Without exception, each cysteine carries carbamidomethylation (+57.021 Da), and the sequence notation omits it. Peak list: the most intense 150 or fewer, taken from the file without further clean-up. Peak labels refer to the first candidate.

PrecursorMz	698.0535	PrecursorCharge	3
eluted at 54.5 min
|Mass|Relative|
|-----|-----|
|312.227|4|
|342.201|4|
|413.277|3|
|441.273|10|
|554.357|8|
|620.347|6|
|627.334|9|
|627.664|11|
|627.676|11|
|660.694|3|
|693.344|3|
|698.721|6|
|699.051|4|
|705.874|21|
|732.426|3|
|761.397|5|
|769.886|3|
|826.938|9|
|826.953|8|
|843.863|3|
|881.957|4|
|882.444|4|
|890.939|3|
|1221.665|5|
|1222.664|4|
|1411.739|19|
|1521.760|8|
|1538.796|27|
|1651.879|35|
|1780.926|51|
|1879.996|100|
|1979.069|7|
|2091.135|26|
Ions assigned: y(6) 732.43 | y(12)++ 705.87 | y(13) +Q 1538.80 | y(14) +L 1651.88 | y(15) +E 1780.93 | y(16) +V 1880.00 | y(16)+++ 627.33 | y(17) +V 1979.07 | b(3) +LVV 312.23 | b(4) +E 441.27 | b(5) +L 554.36 | y(10)-NH3 1221.67 | y(13)-NH3 1521.76 | y(13)-NH3++ 761.40 | y(15)-H2O++ 881.96 | y(15)-NH3++ 882.44 | a(4) 413.28 | int(VEL) 342.20 | y(16)+++ isotope 627.66 | y(10)-NH3 isotope 1222.66
Top hit: LVVELQGDQQHLSEQLKK
How sure: 0.90
Alternatives: none close
Modified residues: none
Chemical formula: C91H154N26O30
Matched intensity: 76%
Cleavages seen: 7 of 17
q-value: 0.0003
Neutral mass: 2091.139 Da

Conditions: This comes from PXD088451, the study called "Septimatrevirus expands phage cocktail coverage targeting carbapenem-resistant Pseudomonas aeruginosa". The protease used was trypsin. Measurements were performed with timsTOF HT as the instrument.